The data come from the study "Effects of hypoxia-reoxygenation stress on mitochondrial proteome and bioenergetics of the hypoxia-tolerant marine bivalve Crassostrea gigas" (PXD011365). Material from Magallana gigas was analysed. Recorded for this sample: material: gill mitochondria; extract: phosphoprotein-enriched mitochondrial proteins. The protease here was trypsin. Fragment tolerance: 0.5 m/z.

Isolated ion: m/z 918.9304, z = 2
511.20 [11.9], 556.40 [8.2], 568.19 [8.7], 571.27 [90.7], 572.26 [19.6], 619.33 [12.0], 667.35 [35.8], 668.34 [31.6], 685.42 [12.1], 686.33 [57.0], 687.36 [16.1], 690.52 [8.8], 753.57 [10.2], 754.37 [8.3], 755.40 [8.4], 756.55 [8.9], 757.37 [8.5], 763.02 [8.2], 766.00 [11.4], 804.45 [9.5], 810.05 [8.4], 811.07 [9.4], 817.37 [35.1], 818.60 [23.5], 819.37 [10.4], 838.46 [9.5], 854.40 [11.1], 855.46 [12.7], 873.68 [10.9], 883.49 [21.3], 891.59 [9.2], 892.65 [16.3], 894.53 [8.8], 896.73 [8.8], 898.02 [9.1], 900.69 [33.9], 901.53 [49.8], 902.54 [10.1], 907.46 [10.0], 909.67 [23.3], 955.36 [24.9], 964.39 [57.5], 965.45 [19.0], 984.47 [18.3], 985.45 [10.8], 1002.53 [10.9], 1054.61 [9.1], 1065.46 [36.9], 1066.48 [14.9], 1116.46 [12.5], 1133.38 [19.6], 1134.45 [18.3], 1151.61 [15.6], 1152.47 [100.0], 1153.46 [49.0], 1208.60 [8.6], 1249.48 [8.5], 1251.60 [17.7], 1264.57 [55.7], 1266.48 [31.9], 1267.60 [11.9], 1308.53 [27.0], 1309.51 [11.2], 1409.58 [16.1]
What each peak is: y5 571.27, y6 686.33, y7 817.37, y8 964.39, y9 1065.46, y10 1152.47, y11 1251.60, y12 1308.53, y13 1409.58, y16(2+) 854.40, b7 685.42, b11 1151.61, b12 1266.48, b5-H2O 511.20, b7-H2O 667.35, b8-NH3 755.40, b9-H2O 855.46, b10-H2O 1002.53, b12-NH3 1249.48, y5 isotope 572.26, y6 isotope 687.36, y8 isotope 965.45, y9 isotope 1066.48, y10 isotope 1153.46, b12 isotope 1267.60, y12 isotope 1309.51
Plausible peptides: {"EALNTGVSTFMDPQGNR": "very strong, 99%"}
Modifications: none
Molecular formula: C76H121N23O28S
Calculated monoisotopic mass: 1835.8472 Da
Precursor mass error: -0.5 ppm
Matched intensity: 56%
Cleavages seen: 10 of 16
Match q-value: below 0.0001
Observed mass: 1835.846 Da
Order not fixed by the main ion series: A2-N4, P13-R17